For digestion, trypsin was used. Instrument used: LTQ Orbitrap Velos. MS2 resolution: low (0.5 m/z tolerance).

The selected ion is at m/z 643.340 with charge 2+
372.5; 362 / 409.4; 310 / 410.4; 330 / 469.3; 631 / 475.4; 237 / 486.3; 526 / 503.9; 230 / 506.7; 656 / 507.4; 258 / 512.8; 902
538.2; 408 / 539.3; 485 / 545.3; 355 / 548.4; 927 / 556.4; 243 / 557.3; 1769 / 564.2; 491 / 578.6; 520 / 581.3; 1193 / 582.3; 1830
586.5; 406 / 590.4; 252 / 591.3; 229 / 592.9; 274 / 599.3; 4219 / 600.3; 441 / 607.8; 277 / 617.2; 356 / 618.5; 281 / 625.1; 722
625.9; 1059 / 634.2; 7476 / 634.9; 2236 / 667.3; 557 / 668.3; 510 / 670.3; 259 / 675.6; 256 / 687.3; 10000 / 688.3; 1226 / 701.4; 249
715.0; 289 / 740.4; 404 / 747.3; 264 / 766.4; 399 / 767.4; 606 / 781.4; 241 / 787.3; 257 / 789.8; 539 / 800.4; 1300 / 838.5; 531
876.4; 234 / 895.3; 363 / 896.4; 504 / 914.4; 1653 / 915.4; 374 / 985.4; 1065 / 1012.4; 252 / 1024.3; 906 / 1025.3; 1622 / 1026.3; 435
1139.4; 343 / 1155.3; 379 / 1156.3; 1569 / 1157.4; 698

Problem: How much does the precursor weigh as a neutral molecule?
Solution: 1284.665 Da = 2 × (m/z − 1.00728).

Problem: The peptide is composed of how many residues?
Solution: Number of residues: 12.

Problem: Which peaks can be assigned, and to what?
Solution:
m/z 469.3: b5-NH3
m/z 475.4: y4
m/z 486.3: b5
m/z 548.4: y10-H2O^2+
m/z 557.3: y10^2+
m/z 581.3: b6-H2O
m/z 582.3: b6-NH3
m/z 590.4: y5
m/z 599.3: b6
m/z 600.3: b6 isotope
m/z 634.2: precursor-H2O^2+
m/z 670.3: y6-NH3
m/z 687.3: y6
m/z 688.3: y6 isotope
m/z 800.4: y7
m/z 895.3: b9-NH3
m/z 896.4: y8-H2O
m/z 914.4: y8
m/z 915.4: y8 isotope
m/z 985.4: y9
m/z 1139.4: b11

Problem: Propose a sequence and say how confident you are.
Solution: ATQANIPDTNLK
Probability correct: 99%

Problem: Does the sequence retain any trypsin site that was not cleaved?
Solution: No missed cleavages.

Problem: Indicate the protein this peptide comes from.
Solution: non-specific serine/threonine protein kinase (BEMITA_LOCUS13833, A0A9P0AP93), residues 6507 to 6518.

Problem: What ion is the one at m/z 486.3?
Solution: It is b5 at m/z 486.3: the first 5 residues (ATQAN), charge 1+.

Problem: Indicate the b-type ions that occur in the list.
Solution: b5, b6 and b11.